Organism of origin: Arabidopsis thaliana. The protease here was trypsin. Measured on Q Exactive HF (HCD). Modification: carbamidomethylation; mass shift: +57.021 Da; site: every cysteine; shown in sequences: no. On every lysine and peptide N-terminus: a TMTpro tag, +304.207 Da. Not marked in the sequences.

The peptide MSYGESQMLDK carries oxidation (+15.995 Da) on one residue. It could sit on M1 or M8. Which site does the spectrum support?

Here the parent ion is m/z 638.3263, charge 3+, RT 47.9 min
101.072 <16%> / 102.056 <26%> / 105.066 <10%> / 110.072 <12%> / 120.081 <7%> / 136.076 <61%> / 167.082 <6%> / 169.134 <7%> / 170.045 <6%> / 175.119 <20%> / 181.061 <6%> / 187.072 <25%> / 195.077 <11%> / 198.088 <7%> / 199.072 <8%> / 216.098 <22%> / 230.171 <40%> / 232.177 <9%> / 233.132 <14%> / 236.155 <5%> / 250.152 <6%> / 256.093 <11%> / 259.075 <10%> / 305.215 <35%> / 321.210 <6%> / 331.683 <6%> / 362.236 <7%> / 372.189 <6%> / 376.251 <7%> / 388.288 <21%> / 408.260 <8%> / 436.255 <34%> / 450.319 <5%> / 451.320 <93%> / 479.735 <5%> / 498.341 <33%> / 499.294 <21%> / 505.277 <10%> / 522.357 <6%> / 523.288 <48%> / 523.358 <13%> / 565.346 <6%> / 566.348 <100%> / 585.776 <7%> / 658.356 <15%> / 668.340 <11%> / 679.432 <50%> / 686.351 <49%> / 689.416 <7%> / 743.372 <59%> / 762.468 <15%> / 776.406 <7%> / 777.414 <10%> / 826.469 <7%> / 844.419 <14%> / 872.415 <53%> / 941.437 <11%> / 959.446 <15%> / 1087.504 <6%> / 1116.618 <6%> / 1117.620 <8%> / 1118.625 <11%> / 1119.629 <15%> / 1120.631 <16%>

The answer is M8, corresponding to MSYGESQM[+15.9949]LDK. For b3 at 686.351, b4 at 743.372 and b5 at 872.415, M8 gives a match and placement on M1 gives none.

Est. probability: 0.99
Assignments: 451.320 (y1), 566.348 (y2), 679.432 (y3), 826.469 (y4), 436.255 (b1), 523.288 (b2), 686.351 (b3), 743.372 (b4), 872.415 (b5), 959.446 (b6), 1087.504 (b7), 762.468 (y4-CH4SO), 505.277 (b2-H2O), 668.340 (b3-H2O), 941.437 (b6-H2O), 408.260 (a1), 658.356 (a3), 844.419 (a5), 187.072 (internal-GE), 198.088 (internal-SQ-H2O), 216.098 (internal-SQ), 101.072 (imm Q), 102.056 (imm E), 136.076 (imm Y), 305.215 (intact tag)